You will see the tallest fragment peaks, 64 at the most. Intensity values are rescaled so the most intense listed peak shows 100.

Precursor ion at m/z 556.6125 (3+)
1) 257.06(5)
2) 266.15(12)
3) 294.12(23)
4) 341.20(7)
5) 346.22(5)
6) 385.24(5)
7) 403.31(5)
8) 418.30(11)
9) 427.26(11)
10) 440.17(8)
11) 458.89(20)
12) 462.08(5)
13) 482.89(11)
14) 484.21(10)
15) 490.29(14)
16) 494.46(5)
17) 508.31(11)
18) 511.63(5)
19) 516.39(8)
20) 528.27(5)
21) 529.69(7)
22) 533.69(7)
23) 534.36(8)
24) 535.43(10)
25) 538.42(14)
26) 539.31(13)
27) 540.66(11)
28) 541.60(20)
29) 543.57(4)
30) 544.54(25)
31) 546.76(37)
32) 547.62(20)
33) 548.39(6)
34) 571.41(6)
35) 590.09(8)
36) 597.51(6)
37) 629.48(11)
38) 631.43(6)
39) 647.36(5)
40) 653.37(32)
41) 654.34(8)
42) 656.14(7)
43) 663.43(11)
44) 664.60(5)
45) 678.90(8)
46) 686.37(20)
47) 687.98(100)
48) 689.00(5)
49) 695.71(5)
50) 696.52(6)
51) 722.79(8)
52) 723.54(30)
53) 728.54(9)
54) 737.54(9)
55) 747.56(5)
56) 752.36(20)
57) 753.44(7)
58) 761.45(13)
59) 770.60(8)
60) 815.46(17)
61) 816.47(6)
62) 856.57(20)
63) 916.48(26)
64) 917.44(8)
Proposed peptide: H(cam)VPVYVTEDMVGHK (tentative, 45%); else (cam)-HVPVYVTEDMVGHK (tentative, 40%)
Observed mass: 1666.816 Da
Matched peaks (first sequence):
687.98	y12 2+
653.37	b5
916.48	y8
294.12	b2
752.36	b6 or b13-H2O 2+
458.89	y8 2+
686.37	y6
815.46	y7
490.29	b4
761.45	b13 2+
266.15	a2 or y2-H2O
482.89	b8-H2O 2+
508.31	y9 2+
427.26	b7 2+
418.30	b7-H2O 2+
737.54	y13 2+
728.54	y13-H2O 2+
678.90	y12-H2O 2+
440.17	y4
654.34	b5 13C
917.44	y8 13C
341.20	y3
816.47	y7 13C
571.41	y5

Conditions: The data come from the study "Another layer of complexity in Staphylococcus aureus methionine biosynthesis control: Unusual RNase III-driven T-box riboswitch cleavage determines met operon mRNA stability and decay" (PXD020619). Derived from Staphylococcus aureus subsp. aureus str. Newman. Sample conditions: strain: Newman; material: cells; medium: chemically defined medium without methionine; treatment: methionine addition after methionine deprivation; dose: 10 mM methionine; time: 240 min after methionine addition; method: Orbitrap Elite, label-free. Enzyme used for proteolysis: trypsin. Method used for fragmentation: CID. Fragment m/z values are accurate only to about 0.5.